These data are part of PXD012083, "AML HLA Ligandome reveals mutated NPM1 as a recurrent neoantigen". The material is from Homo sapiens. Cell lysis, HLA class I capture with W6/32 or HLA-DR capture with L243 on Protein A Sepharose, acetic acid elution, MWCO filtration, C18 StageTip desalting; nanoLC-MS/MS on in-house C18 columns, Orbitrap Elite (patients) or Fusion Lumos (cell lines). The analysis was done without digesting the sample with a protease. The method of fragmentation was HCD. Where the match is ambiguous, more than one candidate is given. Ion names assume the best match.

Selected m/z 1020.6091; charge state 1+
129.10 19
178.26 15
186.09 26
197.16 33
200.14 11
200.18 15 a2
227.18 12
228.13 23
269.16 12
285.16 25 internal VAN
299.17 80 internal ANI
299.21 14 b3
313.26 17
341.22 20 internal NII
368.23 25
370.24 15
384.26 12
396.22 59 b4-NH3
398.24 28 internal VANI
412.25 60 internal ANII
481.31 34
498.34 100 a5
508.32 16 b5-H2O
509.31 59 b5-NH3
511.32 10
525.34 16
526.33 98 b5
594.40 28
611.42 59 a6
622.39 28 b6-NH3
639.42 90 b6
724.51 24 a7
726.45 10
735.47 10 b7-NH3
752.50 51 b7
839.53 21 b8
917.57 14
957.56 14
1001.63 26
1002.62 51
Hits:
#1 KVANIILSY, 0.99
PTMs: none; Formula: C48H81N11O13; Precursor mass error: +0.3 ppm; Matched intensity: 67%; Bonds covered: 5 of 8; Protein: Spatacsin (SPG11, Q96JI7); Location: 1273-1281; Residues the ladder does not order: K1-A3, N4-I5